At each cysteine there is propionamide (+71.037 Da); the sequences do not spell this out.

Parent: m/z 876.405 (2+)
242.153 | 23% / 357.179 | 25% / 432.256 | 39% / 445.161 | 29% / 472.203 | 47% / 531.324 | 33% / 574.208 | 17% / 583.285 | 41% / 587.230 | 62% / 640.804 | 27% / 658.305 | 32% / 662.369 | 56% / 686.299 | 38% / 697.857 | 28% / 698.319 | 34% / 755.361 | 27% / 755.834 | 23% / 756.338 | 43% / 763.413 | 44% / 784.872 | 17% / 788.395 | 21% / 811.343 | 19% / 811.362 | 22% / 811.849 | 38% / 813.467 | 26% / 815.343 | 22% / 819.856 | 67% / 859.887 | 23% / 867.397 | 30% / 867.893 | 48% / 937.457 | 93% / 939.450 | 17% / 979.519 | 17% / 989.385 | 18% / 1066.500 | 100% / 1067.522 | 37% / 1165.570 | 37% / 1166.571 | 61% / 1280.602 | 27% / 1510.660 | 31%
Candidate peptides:
1. IQDDDVECTMVEKR - high, 99%
Modifications: only the fixed ones
Elemental formula: C70H118N20O28S2
Calculated monoisotopic mass: 1750.7866 Da
Backbone bonds with an ion: 11 of 13
Peptide ends: one end was not made by the enzyme
Residues whose order the peaks leave open: E12-R14
Marked peaks:
- y3 +EKR, 432.256
- y4 +V, 531.324
- y5 +M, 662.369
- y6 +T, 763.413
- y7 +C, 937.457
- y8 +E, 1066.500
- y9 +V, 1165.570
- y9(2+), 583.285
- y10 +D, 1280.602
- y10(2+), 640.804
- y11(2+) +D, 698.319
- y12 +D, 1510.660
- y12(2+), 755.834
- y13(2+) +Q, 819.856
- b2 +IQ, 242.153
- b3 +D, 357.179
- b4 +D, 472.203
- b5 +D, 587.230
- b6 +V, 686.299
- b7 +E, 815.343
- b8 +C, 989.385
- y13-17(2+), 811.343
- a6, 658.305
- parent-18(2+), 867.397
- parent-17(2+), 867.893

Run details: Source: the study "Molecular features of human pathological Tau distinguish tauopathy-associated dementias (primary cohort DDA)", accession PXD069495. The sample was taken from Homo sapiens. Recorded for this sample: material: cerebral cortex; clinical group: Alzheimer disease; extract: sarkosyl-insoluble fraction. Proteolysis was carried out with trypsin. The experiment used timsTOF Pro as its mass spectrometer.